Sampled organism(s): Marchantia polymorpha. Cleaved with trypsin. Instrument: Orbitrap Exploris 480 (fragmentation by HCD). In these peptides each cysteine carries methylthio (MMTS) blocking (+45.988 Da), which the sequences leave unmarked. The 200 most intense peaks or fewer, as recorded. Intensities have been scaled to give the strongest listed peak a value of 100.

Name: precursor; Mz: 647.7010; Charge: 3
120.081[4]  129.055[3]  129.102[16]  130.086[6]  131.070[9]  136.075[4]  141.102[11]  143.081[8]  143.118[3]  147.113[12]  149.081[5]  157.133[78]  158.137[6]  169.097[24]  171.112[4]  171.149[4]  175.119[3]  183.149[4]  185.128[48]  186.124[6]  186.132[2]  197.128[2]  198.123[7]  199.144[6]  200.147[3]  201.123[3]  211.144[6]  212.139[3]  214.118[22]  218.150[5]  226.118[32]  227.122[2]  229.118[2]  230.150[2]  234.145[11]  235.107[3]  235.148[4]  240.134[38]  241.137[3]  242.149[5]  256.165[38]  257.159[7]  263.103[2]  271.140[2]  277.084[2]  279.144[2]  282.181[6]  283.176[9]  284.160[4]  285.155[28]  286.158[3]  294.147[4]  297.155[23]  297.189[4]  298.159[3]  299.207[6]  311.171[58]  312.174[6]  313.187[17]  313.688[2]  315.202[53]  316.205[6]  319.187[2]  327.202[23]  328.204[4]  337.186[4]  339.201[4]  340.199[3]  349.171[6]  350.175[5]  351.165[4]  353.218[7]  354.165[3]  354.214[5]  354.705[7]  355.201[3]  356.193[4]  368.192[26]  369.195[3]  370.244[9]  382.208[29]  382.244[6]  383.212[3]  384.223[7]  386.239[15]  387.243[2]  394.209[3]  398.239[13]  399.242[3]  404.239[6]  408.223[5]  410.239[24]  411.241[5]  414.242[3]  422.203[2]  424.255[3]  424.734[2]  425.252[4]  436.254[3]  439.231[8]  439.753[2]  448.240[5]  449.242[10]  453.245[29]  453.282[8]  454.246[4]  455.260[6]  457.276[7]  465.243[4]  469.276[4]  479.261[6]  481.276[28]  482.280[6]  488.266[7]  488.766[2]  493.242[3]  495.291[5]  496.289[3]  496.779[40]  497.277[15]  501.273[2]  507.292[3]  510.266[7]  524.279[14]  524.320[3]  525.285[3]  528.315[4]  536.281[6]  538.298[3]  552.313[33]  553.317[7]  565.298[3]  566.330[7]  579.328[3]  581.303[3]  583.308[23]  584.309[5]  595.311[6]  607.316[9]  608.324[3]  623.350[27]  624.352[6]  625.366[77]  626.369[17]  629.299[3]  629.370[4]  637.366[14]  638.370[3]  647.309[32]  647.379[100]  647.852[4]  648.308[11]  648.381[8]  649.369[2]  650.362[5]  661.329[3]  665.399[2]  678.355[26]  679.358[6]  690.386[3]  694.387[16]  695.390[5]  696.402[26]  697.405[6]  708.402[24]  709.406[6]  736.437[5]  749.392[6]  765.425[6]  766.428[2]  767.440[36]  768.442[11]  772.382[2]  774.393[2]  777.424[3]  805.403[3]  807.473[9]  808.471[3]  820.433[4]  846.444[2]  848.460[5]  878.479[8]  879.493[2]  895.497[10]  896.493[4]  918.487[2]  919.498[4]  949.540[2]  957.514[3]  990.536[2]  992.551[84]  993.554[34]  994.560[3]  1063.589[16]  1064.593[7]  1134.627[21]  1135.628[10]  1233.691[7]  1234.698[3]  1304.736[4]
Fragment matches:
m/z 147.113: y1+
m/z 218.150: y2+
m/z 315.202: y3+
m/z 386.239: y4+
m/z 457.276: y5+
m/z 528.315: y6+
m/z 625.366: y7+
m/z 313.187: y7++
m/z 696.402: y8+
m/z 767.440: y9+
m/z 384.223: y9++
m/z 895.497: y10+
m/z 992.551: y11+
m/z 496.779: y11++
m/z 1063.589: y12+
m/z 1134.627: y13+
m/z 1233.691: y14+
m/z 1304.736: y15+
m/z 185.128: b2+
m/z 256.165: b3+
m/z 327.202: b4+
m/z 398.239: b5+
m/z 495.291: b6+
m/z 566.330: b7+
m/z 637.366: b8+
m/z 708.402: b9+
m/z 807.473: b10+
m/z 949.540: b12+
m/z 129.102: y1-H2O+
m/z 130.086: y1-NH3+
m/z 201.123: y2-NH3+
m/z 878.479: y10-NH3+
m/z 488.266: y11-NH3++
m/z 690.386: b9-H2O+
m/z 157.133: a2+
m/z 299.207: a4+
m/z 370.244: a5+
m/z 141.102: int. AP-CO
m/z 143.081: int. AA
m/z 143.118: int. AV-CO
m/z 169.097: int. AP
m/z 171.112: int. AV
m/z 198.123: int. PQ-CO
m/z 214.118: int. AAA
m/z 226.118: int. PQ
m/z 240.134: int. AAP
m/z 242.149: int. AAV
m/z 271.140: int. QAA
m/z 297.155: int. APQ
m/z 311.171: int. AAAP
m/z 339.201: int. VAAP
m/z 368.192: int. AAPQ
m/z 408.223: int. PAAAP
m/z 410.239: int. PAAAV
m/z 465.243: int. PQAAP
m/z 479.261: int. PAAAPA
m/z 481.276: int. PAAAVA
m/z 536.281: int. PQAAPA
m/z 158.137: a2+ 13C
m/z 186.132: b2+ 13C
m/z 227.122: int. PQ 13C
m/z 241.137: int. AAP 13C
m/z 298.159: int. APQ 13C
m/z 312.174: int. AAAP 13C
m/z 313.688: y7++ 13C
m/z 316.205: y3+ 13C
m/z 328.204: b4+ 13C
m/z 369.195: int. AAPQ 13C
m/z 387.243: y4+ 13C
m/z 399.242: b5+ 13C
m/z 411.241: int. PAAAV 13C
m/z 482.280: int. PAAAVA 13C
m/z 488.766: y11-NH3++ 13C
m/z 497.277: y11++ 13C
m/z 626.369: y7+ 13C
m/z 638.370: b8+ 13C
m/z 697.405: y8+ 13C
m/z 709.406: b9+ 13C
m/z 768.442: y9+ 13C
m/z 808.471: b10+ 13C
m/z 896.493: y10+ 13C
m/z 993.554: y11+ 13C
m/z 994.560: y11+ 13C2
m/z 1064.593: y12+ 13C
m/z 1135.628: y13+ 13C
m/z 1234.698: y14+ 13C
ID: AIAAAPAAAVAAPQAAPAAAPAK (prob. 99%)
Modifications: none
Intensity explained: 62%
Observed mass: 1940.081 Da
Residues the ladder does not order: A1-I2